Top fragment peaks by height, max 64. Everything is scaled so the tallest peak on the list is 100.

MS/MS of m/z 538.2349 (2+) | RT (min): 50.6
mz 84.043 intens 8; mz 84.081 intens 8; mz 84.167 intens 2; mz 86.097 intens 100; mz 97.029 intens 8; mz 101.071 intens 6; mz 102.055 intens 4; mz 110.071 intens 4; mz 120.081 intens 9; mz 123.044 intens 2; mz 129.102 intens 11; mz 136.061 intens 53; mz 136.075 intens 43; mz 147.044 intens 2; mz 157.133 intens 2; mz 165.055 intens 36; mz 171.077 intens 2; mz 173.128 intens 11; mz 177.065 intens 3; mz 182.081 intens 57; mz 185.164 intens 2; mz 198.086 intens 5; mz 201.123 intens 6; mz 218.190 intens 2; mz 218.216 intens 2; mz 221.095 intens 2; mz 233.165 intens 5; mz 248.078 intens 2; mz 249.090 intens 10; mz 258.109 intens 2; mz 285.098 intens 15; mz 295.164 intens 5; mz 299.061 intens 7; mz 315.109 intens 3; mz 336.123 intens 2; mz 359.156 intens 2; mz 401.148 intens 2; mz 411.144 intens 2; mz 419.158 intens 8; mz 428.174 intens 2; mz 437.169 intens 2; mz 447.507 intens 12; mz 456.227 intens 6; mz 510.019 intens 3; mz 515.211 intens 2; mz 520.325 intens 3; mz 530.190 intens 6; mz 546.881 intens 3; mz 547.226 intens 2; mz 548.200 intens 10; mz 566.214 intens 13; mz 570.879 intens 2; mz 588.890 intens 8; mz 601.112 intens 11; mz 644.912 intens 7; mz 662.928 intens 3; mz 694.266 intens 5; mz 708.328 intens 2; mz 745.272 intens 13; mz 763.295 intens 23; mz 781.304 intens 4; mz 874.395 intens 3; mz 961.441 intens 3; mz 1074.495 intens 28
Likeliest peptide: M[Oxidation]TSTEQSLY [very strong]
Mods: oxidation on M1 | Chemical formula: C44H70N10O19S | Calculated mass: 1074.4539 Da | Mass error: +1.2 ppm | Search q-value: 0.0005 | Species: Homo sapiens | Order not shown by the fragments: M1-T2
Matched peaks:
y1 +Y	182.081
y2 +L	295.164
b2 +M[Oxidation]T	249.090
b3 +S	336.123
b4 +T	437.169
b5 +E	566.214
b6 +Q	694.266
b7 +S	781.304
b4-18	419.158
b5-18	548.200
b7-18	763.295
a2	221.095
int(SL-28)	173.128
int(SL)	201.123
int(EQ)	258.109
int(TEQ)	359.156
E-18 immonium	84.043
L/I immonium	86.097
Q immonium	101.071
E immonium	102.055
Y immonium	136.075

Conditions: Sample species: Homo sapiens. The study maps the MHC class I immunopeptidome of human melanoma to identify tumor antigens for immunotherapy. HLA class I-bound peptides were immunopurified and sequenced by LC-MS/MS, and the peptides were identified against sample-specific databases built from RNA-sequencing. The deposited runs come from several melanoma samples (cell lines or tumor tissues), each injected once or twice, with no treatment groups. Conditions of this sample: extract: MHC class I immunoprecipitated peptides. No protease was used to prepare these peptides. MS used: orbitrap.